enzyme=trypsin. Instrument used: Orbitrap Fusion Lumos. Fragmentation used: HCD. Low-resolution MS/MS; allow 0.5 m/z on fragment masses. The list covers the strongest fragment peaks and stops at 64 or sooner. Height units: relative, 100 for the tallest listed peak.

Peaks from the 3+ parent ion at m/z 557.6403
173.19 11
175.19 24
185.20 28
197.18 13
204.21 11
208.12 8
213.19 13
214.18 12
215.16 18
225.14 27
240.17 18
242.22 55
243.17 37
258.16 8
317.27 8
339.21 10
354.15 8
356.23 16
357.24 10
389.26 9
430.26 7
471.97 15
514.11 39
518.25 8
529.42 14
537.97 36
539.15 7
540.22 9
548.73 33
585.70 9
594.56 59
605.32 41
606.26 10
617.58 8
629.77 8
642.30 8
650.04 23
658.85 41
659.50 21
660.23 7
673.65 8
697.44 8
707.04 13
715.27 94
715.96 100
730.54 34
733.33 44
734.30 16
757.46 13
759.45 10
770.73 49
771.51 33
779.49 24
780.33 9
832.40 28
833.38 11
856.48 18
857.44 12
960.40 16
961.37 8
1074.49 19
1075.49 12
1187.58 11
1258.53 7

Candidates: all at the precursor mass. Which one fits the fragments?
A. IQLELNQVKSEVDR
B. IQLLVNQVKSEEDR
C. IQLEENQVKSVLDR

IQLELNQVKSEVDR, candidate A.

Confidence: 0.99
Marked peaks: 175.19 = y1+, 389.26 = y3+, 518.25 = y4+, 605.32 = y5+, 733.33 = y6+, 832.40 = y7+, 960.40 = y8+, 1074.49 = y9+, 537.97 = y9++, 1187.58 = y10+, 594.56 = y10++, 658.85 = y11++, 715.27 = y12++, 779.49 = y13++, 242.22 = b2+, 642.30 = b11++, 650.04 = y11-H2O++, 225.14 = b2-NH3+, 606.26 = y5+ isotope, 734.30 = y6+ isotope, 833.38 = y7+ isotope, 961.37 = y8+ isotope, 1075.49 = y9+ isotope